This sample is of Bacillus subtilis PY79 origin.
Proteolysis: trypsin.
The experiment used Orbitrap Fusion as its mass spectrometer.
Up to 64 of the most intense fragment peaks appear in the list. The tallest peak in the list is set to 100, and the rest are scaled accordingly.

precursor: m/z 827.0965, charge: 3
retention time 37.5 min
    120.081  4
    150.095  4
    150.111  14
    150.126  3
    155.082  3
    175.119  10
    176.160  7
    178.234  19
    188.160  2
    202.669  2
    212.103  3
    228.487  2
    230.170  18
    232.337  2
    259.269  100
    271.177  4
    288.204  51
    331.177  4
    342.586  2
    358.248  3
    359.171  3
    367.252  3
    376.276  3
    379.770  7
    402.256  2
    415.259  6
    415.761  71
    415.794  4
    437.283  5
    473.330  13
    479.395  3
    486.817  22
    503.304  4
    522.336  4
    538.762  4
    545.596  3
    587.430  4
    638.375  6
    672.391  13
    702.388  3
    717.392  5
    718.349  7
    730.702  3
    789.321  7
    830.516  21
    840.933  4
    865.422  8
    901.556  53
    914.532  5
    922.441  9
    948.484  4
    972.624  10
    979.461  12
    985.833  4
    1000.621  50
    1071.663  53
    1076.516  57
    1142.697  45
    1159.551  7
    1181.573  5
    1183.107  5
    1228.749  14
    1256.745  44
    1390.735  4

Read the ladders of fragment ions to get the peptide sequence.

A precursor at m/z 827.0965 with charge 3+ means a neutral mass of 2478.268 Da.

For the y series, read from the C-terminus and start from water plus a proton (19.018):
y1 175.119: +156.101 = R
y2 288.204: +113.085 = L/I
y(n) 718.349: +430.145 = residues not identified by this step
y(n) 865.422: +147.073 = F
y(n) 922.441: +57.019 = G
y(n) 979.461: +57.020 = G
y(n) 1076.516: +97.055 = P
MH+ minus the last y ion: 1402.76 = residues not identified by this step

From a start of one proton (1.007), the b ions read from the N-terminal end:
b1 587.430: +586.423 = K(+229.16) with the terminal +229.16
b3 830.516: +243.086 = perhaps D + Q, or E + N, or G + W (order unknown)
b4 901.556: +71.040 = A
b5 1000.621: +99.065 = V
b6 1071.663: +71.042 = A
b7 1142.697: +71.034 = A
b8 1256.745: +114.048 = N

The complement of y 1076.516 lies 147.02 from b 1256.745: M(+15.99)

What the steps support is (tmt)-K(tmt)[243.086 Da]AVAANM(ox)PGGF[430.145 Da]LR; they leave the rest open. L stands for leucine or isoleucine, which have the same mass.

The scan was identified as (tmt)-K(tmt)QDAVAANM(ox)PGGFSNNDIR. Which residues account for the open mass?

243.086: QD, 243.086 by calculation
430.145: SNND, 430.145 by calculation
Peptide mass: 2478.269 Da (calculated).

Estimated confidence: firm, 99%
Labelled peaks: y1 at 175.119; y2 at 288.204; y6 at 718.349; y7 at 865.422; y8 at 922.441; y9 at 979.461; y10 at 1076.516; y10 2+ at 538.762; b1 at 587.430; b2 2+ at 358.248; b3 at 830.516; b3 2+ at 415.761; b4 at 901.556; b5 at 1000.621; b6 at 1071.663; b7 at 1142.697; b8 at 1256.745; b9 2+ at 702.388; y2-NH3 at 271.177; y11-CH4SO at 1159.551; a5 at 972.624; a8 at 1228.749; internal PG at 155.082; internal PGG at 212.103; internal PGGF at 359.171; immonium F at 120.081; tag ion at 230.170